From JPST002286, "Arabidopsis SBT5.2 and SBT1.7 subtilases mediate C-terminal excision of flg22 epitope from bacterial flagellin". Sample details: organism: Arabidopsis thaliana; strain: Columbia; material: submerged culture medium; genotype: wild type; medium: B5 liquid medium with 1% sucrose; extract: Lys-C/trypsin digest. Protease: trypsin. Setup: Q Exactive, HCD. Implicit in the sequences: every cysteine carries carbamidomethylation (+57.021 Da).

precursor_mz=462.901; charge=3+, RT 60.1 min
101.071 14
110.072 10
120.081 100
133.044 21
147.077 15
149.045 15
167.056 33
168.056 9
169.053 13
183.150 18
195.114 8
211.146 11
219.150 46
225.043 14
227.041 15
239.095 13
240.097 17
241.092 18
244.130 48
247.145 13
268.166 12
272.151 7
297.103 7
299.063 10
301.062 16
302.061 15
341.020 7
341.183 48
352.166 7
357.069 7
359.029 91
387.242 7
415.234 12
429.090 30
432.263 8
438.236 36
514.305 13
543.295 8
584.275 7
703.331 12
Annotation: F immonium = 120.08; y2 = 244.13; y3 = 341.18; a2 = 219.15; y4 = 438.24; C(cam) immonium = 133.04; y1 = 147.08; Q immonium = 101.07; b2 = 247.15; b5 = 514.31; internal-PIG = 268.17; internal-FPIG = 415.23; internal-PIGFQ = 543.30
Rank 1: VFPIGFQCPPPQ
Estimated confidence: near certain
PTMs: only the fixed ones
Elemental formula: C66H95N15O16S
Monoisotopic mass: 1385.6802 Da
Intensity explained: 48%
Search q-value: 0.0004
Source protein: Bifunctional inhibitor/lipid-transfer protein/seed storage 2S albumin superfamily protein (At4g22490, Q9SUX0)
Residues: 109-120
Residues the ladder does not order: V1-F2, P3-G5, F6-C8